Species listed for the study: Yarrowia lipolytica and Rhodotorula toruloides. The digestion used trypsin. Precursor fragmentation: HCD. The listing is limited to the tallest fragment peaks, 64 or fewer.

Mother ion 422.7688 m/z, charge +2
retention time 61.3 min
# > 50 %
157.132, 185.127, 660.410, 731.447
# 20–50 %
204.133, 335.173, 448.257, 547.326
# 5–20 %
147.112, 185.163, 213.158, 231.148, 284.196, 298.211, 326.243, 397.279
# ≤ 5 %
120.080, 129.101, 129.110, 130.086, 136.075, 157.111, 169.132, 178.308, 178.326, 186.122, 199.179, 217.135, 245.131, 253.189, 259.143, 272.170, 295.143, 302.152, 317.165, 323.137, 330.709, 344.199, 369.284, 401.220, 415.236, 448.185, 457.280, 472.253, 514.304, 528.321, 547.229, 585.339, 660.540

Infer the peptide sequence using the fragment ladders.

Neutral mass 843.523 Da (precursor m/z 422.7688, 2+).

y-ion series, C-terminus onward, starting at 19.018 (water plus a proton):
y1 147.112: +128.094 = K
y2 204.133: +57.021 = G
y3 335.173: +131.040 = M
y4 448.257: +113.084 = L/I
y5 547.326: +99.069 = V
y6 660.410: +113.084 = L/I
y7 731.447: +71.037 = A
Last y -> MH+ (whole peptide): 113.08 = L/I

b ladder, starting at 1.007 for a proton, read from the N-terminus:
b2 185.127: +184.120 = perhaps A + L/I (order unknown)
b3 298.211: +113.084 = L/I
b4 397.279: +99.068 = V

The spectrum matches IAIVLMGK, whose calculated mass is 843.525 Da. The ladders do not distinguish L from I.

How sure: 99%
Annotated peaks: {"660.410": "y6", "731.447": "y7", "157.132": "a2", "185.127": "b2", "547.326": "y5", "448.257": "y4", "335.173": "y3", "204.133": "y2", "213.158": "int IV", "326.243": "int IVL", "185.163": "int IV-CO", "284.196": "int AIV", "397.279": "b4", "298.211": "b3", "147.112": "y1", "186.122": "y2-H2O", "129.101": "y1-H2O", "330.709": "y6 2+", "369.284": "a4", "401.220": "int VLMG", "457.280": "int IVLM", "217.135": "int LM-CO", "344.199": "int VLM", "317.165": "y3-H2O", "302.152": "int LMG", "245.131": "int LM", "130.086": "y1-NH3"}